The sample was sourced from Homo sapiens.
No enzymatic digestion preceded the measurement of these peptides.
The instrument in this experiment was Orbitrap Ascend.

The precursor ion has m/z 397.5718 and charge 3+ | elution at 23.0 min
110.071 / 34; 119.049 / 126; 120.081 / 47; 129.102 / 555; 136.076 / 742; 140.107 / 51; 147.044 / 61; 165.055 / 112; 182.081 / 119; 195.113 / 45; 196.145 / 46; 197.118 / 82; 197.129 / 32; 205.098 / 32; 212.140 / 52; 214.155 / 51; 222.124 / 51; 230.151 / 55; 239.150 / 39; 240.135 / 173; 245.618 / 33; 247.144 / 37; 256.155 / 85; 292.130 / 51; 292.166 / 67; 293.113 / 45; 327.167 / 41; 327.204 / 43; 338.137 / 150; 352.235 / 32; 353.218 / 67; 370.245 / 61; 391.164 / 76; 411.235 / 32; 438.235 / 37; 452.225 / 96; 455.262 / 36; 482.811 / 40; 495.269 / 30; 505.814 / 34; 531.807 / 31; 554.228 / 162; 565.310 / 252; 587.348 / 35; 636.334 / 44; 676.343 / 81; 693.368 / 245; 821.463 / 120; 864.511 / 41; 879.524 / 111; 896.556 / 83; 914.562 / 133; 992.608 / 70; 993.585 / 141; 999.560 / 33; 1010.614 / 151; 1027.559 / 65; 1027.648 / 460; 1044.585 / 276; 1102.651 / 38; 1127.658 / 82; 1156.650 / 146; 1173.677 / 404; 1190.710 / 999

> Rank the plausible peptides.
KQIKQLRNY
Estimated confidence: firm, 99%

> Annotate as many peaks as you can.
120.081,b2-H2O++
136.076,imm(Y)
182.081,y1
239.150,b2-H2O
240.135,b2-NH3
352.235,b3-H2O
353.218,b3-NH3
370.245,b3
411.235,y6++
452.225,y3
531.807,y8++
565.310,y4
676.343,y5-NH3
693.368,y5
821.463,y6
992.608,b8-NH3

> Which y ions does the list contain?
y1, y3, y4, y5, y6 and y8.

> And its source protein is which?
Desmoplakin (DSP, P15924), residues 883 to 891.